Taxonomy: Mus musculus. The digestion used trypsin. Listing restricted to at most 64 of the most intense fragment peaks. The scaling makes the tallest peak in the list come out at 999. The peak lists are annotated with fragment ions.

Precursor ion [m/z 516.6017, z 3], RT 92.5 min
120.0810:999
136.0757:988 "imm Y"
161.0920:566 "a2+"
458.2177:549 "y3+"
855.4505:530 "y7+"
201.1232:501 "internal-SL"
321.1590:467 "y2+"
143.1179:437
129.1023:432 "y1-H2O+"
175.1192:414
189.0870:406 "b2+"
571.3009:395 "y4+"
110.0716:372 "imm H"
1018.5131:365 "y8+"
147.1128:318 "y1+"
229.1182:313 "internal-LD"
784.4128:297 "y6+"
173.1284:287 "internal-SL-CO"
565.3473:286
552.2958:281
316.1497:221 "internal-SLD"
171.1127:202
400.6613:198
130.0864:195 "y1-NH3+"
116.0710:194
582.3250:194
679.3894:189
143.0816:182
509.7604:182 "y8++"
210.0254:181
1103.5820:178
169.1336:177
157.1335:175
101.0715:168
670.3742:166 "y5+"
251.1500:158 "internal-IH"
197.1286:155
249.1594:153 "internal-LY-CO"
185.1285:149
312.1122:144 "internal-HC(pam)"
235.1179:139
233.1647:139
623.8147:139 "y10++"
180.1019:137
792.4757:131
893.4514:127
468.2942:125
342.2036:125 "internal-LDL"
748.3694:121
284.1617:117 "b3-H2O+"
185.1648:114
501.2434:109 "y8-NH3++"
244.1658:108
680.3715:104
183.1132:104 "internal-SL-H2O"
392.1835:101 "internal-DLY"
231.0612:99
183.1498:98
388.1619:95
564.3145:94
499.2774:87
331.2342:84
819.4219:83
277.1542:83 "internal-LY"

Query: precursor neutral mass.
M = (m/z − 1.00728) × 3 = 1546.783 Da.

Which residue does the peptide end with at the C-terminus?
The residue is lysine (K).

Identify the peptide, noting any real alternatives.
TSLDLYANVIHC(pam)K (90%)

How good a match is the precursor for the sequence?
Since the calculated m/z is 516.6011, the error works out to +1.2 ppm.

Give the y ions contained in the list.
y1, y2, y3, y4, y5, y6, y7, y8 and y10.